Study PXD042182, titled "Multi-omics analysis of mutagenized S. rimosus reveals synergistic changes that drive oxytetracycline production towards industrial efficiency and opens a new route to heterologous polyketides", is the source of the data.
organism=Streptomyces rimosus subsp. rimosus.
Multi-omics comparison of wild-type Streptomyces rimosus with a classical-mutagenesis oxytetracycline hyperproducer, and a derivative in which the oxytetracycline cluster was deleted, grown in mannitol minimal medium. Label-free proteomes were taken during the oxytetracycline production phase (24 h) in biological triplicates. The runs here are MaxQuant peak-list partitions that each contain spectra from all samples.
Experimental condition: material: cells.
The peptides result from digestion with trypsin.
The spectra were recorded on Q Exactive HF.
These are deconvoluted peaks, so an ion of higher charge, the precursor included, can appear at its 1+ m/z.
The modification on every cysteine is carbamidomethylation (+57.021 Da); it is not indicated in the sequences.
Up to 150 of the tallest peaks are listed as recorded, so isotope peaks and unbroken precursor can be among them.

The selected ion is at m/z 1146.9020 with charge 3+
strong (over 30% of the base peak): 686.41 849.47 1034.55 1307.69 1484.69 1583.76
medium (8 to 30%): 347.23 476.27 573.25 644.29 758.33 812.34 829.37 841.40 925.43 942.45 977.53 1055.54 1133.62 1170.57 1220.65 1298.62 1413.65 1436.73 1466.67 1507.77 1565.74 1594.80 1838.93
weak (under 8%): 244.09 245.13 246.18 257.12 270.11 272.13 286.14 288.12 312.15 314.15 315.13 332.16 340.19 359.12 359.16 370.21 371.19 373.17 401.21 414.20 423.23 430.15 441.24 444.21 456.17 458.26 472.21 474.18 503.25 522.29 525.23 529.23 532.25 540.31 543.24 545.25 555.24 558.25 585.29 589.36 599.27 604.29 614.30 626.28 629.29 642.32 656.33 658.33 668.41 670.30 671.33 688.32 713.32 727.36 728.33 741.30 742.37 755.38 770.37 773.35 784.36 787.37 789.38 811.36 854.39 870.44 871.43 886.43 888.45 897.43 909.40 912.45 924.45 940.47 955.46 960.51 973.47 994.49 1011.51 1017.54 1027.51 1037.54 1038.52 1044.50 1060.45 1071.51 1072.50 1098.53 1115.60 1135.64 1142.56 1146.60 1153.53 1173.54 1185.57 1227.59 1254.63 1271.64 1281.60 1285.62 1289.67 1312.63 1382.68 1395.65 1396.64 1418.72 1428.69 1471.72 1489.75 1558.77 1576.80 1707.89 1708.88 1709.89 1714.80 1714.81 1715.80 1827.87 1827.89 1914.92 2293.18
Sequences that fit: {"AEASDVANAILDGADAVM[Oxidation]LSAESSVGQYPIETVK at M+1": 0.99}
PTMs: oxidation on M18 | Chemical formula: C146H237N37O56S | Intensity explained: 76% | Bond coverage: 30 of 33 | Observed mass: 3437.684 Da (M+1 peak) | Residues the ladder does not order: A1-A3, V33-K34
Annotated peaks:
  244.09 DGA internal
  246.18 y2
  257.12 ANA internal
  270.11 EAS-H2O internal
  272.13 b3
  286.14 DVA internal
  288.12 EAS internal
  315.13 GADA internal
  340.19 PIE internal
  347.23 y3
  359.12 DGAD internal
  359.16 b4
  370.21 ANAI internal
  373.17 ASDV internal
  401.21 LSAE internal
  441.24 PIET internal
  458.26 y4-H2O
  474.18 b5
  476.27 y4
  503.25 YPIE internal
  540.31 PIETV internal
  545.25 a6
  555.24 b6-H2O
  573.25 b6
  589.36 y5
  626.28 b7-H2O
  644.29 b7
  668.41 y6-H2O
  686.41 y6
  741.30 b8-NH3
  758.33 b8
  811.36 b9-H2O
  812.34 b9-NH3
  829.37 b9
  849.47 y7
  924.45 b10-H2O
  925.43 b10-NH3
  942.45 b10
  960.51 y8-NH3
  977.53 y8
  1017.54 y9-NH3
  1034.55 y9
  1038.52 b11-NH3
  1055.54 b11
  1133.62 y10
  1153.53 b12-NH3
  1170.57 b12
  1220.65 y11
  1227.59 b13
  1281.60 b14-NH3
  1289.67 y12-H2O
  1298.62 b14
  1307.69 y12
  1395.65 b15-H2O
  1396.64 b15-NH3
  1413.65 b15
  1418.72 y13-H2O
  1436.73 y13
  1466.67 b16-H2O
  1484.69 b16
  1489.75 y14-H2O
  1507.77 y14
  1565.74 b17-H2O
  1576.80 y15-H2O
  1583.76 b17
  1594.80 y15
  1707.89 y16